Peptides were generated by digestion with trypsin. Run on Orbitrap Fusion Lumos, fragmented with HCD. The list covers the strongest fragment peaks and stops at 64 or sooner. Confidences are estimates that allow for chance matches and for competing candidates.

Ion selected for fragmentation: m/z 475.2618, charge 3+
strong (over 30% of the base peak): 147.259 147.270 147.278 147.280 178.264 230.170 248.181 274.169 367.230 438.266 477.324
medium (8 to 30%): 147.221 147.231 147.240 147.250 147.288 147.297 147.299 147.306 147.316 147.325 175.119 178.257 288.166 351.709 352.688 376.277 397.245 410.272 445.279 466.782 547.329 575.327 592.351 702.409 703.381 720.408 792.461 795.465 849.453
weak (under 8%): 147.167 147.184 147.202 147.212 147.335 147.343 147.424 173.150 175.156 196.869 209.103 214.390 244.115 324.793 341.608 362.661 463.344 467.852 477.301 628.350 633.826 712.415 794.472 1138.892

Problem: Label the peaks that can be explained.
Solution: 230.170 cleaved tag, 288.166 b3^2+, 352.688 b4^2+, 367.230 b1, 376.277 y1, 410.272 a2, 438.266 b2, 477.324 y2, 547.329 a3, 575.327 b3, 592.351 y3, 703.381 y4-NH3, 720.408 y4, 849.453 y5

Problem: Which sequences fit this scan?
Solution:
1. [+229.1629]-HAHEQDTK[+229.1629], 99%

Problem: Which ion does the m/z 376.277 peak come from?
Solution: The ion at m/z 376.277 is y1, corresponding to the last residue (K), charge 1+.

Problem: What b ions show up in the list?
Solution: b1, b2, b3 and b4.

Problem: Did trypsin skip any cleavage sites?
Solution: No, none.

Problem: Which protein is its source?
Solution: UHRF1-binding protein 1-like isoform X1 (Uhrf1bp1l, A0A9J7F653), residues 655 to 662; it is shared, with other genes numbering 3.